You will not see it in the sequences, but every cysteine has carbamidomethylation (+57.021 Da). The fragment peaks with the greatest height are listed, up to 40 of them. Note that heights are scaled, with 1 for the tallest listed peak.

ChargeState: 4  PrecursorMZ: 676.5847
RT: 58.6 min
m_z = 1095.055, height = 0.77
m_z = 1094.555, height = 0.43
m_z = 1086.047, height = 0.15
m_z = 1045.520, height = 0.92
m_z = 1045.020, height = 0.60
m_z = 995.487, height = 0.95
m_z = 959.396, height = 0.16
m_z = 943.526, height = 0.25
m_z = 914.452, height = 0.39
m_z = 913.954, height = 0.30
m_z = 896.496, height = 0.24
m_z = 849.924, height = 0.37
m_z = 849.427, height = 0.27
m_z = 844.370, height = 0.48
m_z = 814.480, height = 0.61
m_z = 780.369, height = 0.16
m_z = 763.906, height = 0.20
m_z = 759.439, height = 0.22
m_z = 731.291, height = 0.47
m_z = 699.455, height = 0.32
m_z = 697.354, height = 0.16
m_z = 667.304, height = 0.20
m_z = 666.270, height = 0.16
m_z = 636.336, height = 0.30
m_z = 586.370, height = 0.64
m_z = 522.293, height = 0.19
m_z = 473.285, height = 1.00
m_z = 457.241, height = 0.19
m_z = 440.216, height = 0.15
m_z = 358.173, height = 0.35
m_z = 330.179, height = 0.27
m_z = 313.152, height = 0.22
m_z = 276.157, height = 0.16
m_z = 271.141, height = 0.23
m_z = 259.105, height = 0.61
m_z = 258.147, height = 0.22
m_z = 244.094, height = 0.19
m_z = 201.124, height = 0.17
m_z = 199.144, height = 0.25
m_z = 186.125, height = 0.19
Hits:
#1 SASGNVVVYEGDRTKEDFINFVEK, probability 0.90
Elemental formula: C119H183N31O41
Mass error: -3.4 ppm
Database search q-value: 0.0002
Observed mass: 2702.310 Da
Order not shown by the fragments: S1-V6, G11-R13, T14-D17, F18-I19, F21-V22, E23-K24
Identified fragments:
ion	m/z
y2+	276.157
y4+	522.293
y5+	636.336
y7+	896.496
y11+++	457.241
y14++	849.427
y15++	913.954
y16++	995.487
y17++	1045.020
y18++	1094.555
y2-H2O+	258.147
y18-NH3++	1086.047
b8-NH3+	697.354
internal-SGN	259.105
internal-GNV	271.141
internal-SGNV	358.173
y14++ isotope	849.924
y15++ isotope	914.452
y17++ isotope	1045.520
y18++ isotope	1095.055

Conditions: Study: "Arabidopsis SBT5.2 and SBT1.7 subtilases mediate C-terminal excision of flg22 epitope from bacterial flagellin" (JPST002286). Recorded for this sample: organism: Arabidopsis thaliana; strain: Columbia; material: submerged culture medium; genotype: wild type; medium: B5 liquid medium with 1% sucrose; extract: Lys-C/trypsin digest. Protein digestion was performed with trypsin. For these measurements the instrument was Q Exactive and fragmentation was done by HCD.